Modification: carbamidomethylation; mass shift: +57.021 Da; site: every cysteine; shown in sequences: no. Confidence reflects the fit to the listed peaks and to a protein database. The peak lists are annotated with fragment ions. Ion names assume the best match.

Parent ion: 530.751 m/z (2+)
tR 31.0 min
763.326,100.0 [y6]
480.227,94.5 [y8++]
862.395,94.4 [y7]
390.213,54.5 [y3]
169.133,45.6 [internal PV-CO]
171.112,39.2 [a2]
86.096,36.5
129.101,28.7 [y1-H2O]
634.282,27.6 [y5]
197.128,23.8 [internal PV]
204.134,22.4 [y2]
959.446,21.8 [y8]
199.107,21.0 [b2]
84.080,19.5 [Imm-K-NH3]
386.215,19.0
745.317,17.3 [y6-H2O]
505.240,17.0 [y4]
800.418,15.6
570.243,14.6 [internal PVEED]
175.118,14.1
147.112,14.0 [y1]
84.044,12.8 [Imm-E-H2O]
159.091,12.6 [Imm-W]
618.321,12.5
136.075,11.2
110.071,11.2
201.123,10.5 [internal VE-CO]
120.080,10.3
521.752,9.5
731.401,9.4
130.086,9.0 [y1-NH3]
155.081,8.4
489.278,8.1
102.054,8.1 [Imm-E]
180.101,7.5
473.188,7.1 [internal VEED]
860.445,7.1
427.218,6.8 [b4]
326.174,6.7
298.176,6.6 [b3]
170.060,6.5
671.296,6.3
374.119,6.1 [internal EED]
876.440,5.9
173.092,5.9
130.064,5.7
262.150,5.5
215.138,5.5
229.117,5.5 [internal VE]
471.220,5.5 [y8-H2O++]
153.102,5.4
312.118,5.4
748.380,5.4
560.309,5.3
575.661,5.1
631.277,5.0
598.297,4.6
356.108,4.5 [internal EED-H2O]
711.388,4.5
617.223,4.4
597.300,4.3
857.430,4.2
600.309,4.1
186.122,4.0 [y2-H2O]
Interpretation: TPVEEDWGK [99%]
Mods: none | Elemental formula: C47H69N11O17 | Theoretical neutral mass: 1059.4873 Da | Cleavages seen: 8 of 8

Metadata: Source species: Toxoplasma gondii ME49. Proteins were subjected to digestion with trypsin. The peptides were measured on Orbitrap Eclipse.